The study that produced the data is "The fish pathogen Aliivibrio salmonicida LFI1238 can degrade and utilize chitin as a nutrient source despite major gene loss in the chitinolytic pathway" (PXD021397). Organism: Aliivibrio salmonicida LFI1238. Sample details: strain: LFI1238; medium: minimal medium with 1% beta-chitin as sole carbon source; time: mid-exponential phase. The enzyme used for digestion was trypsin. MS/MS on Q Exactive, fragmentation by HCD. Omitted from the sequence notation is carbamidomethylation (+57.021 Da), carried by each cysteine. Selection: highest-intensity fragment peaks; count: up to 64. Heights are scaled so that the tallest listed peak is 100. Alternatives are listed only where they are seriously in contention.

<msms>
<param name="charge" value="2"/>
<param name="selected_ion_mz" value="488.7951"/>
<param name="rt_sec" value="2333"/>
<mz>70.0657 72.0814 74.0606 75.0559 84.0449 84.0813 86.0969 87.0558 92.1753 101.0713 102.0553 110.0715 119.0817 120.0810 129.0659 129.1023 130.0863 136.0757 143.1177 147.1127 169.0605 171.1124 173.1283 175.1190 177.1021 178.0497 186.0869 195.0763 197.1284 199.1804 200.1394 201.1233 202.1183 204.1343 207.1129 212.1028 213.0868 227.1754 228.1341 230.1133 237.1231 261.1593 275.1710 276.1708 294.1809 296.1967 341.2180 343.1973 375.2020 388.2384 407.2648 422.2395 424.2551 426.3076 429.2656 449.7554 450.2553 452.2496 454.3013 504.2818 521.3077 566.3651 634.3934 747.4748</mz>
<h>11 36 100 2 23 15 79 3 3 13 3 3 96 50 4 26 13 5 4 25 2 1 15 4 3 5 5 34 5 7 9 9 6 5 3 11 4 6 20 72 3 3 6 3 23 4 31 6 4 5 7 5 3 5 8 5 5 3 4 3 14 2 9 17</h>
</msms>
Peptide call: TQLINLFK
Chance of being right: 0.99
Chemical formula: C46H77N11O12 | Calculated mass: 975.5753 Da | Explained intensity: 66% | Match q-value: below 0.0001 | Protein's organism: Aliivibrio salmonicida
Peak assignments: 74.0606: a1; 84.0449: imm. Q-NH3; 84.0813: imm. K-NH3; 86.0969: imm. L/I; 87.0558: imm. N; 101.0713: imm. Q; 120.0810: imm. F; 129.1023: y1-H2O; 130.0863: y1-NH3; 147.1127: y1; 199.1804: int LI-CO; 200.1394: int IN-CO; 202.1183: a2; 212.1028: b2-H2O; 213.0868: b2-NH3; 227.1754: int LI; 228.1341: int IN; 230.1133: b2; 261.1593: y4++; 276.1708: y2-H2O; 294.1809: y2; 341.2180: int LIN; 343.1973: b3; 375.2020: int NLF; 407.2648: y3; 454.3013: int LINL; 504.2818: y4-NH3; 521.3077: y4; 634.3934: y5; 747.4748: y6